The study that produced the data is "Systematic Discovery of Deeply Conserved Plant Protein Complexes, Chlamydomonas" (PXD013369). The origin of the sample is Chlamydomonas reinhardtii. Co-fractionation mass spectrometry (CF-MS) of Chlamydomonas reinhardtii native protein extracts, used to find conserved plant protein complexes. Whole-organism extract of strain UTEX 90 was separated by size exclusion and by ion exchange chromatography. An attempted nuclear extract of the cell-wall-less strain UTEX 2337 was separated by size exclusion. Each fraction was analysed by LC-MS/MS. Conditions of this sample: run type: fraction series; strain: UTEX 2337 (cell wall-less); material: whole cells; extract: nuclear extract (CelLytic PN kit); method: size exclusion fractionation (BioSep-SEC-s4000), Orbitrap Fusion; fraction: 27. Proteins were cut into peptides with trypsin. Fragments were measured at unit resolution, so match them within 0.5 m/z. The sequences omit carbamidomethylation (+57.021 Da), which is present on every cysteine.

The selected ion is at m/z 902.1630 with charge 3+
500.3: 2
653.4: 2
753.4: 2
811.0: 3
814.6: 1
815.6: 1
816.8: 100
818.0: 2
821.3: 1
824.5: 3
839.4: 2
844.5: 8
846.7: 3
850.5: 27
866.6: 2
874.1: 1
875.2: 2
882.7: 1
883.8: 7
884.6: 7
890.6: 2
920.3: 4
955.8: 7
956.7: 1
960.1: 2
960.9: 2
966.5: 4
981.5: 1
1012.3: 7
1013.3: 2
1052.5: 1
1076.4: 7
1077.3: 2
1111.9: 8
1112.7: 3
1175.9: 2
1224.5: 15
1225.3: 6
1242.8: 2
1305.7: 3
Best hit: GVTPQAQLAFNAALLDAAHGLGLSAGLK
Confidence: highly likely, 90%
Modifications: none | Elemental formula: C121H198N34O36 | Calculated mass: 2703.4708 Da | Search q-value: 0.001 | Protein match: Glycoside-hydrolase family GH114 TIM-barrel domain-containing protein (CHLRE_06g307650v5, A0A2K3DRG0) | Residues: 562-589 | Taxon: Chlamydomonas reinhardtii | Neutral mass: 2703.467 Da | Residues the ladder does not order: G1-V2, A6-Q7, N11-K28
Fragment assignments:
816.8,y_25 3+
846.7,y_18 2+
850.5,y_26 3+
920.3,y_19 2+
955.8,y_20 2+
1012.3,y_21 2+
1111.9,y_23 2+
1175.9,y_24 2+
1224.5,y_25 2+
1305.7,y_14-NH3